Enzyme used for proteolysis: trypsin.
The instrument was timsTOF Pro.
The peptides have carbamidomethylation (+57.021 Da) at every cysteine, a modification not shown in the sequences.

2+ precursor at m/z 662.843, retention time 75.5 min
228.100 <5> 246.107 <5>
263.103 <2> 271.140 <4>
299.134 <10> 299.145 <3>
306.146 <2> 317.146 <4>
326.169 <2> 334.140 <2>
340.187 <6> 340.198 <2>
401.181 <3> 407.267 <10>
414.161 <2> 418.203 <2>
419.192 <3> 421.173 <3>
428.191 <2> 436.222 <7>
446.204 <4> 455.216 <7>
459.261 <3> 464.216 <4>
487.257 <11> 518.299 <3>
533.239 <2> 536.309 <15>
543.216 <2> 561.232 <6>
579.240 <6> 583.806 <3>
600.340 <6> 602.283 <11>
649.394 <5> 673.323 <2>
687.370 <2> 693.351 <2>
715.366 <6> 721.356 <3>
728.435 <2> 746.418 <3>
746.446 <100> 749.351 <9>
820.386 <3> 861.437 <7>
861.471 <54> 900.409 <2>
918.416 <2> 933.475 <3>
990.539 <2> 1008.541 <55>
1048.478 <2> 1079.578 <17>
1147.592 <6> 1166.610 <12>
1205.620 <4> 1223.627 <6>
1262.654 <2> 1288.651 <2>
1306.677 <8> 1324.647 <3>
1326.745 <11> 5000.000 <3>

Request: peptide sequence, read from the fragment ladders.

The precursor m/z of 662.843 at charge 2+ translates to a neutral mass of 1323.671 Da.

y ions, from the C-terminus, starting at water plus a proton (19.018):
y 407.267: +388.249 = unidentified residues
y 536.309: +129.042 = E
y 649.394: +113.085 = L/I
y 746.446: +97.052 = P
y 861.471: +115.025 = D
y 1008.541: +147.070 = F
y 1079.578: +71.037 = A
y 1166.610: +87.032 = S
y 1223.627: +57.017 = G
Beyond the last y ion, up to the whole peptide (MH+): 101.05 = T

Here is the b series, read from the N-terminus and starting from a proton (1.007):
b 246.107: +245.100 = a gap that fits M + N (order open)
b 317.146: +71.039 = A
b 464.216: +147.070 = F
b 579.240: +115.024 = D
b 918.416: +339.176 = unidentified residues
What remains between the final b ion and the whole peptide (MH+, less water)? 388.25 = unidentified residues

The steps fix TGSAFDPLE<388.249>, where a mass stands for residues that they leave open. Read L as L or I.

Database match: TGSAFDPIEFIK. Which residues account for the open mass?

Gap 388.249 -> FIK (388.247)
Its calculated mass is 1323.671 Da, and the precursor gives 1323.671.

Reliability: 99%
Peak annotations: 228.100 b3-H2O, 246.107 b3, 263.103 internal-FD, 299.134 b4-H2O, 306.146 internal-SAF, 317.146 b4, 326.169 internal-DPI, 334.140 internal-AFD, 340.187 internal-PIE, 407.267 y3, 421.173 internal-SAFD, 436.222 a5, 446.204 b5-H2O, 455.216 internal-DPIE, 464.216 b5, 487.257 internal-PIEF, 518.299 y4-H2O, 536.309 y4, 561.232 b6-H2O, 579.240 b6, 583.806 y10++, 600.340 internal-PIEFI, 649.394 y5, 728.435 y6-H2O, 746.446 y6, 861.471 y7, 900.409 b9-H2O, 918.416 b9, 990.539 y8-H2O, 1008.541 y8, 1079.578 y9, 1166.610 y10, 1205.620 y11-H2O, 1223.627 y11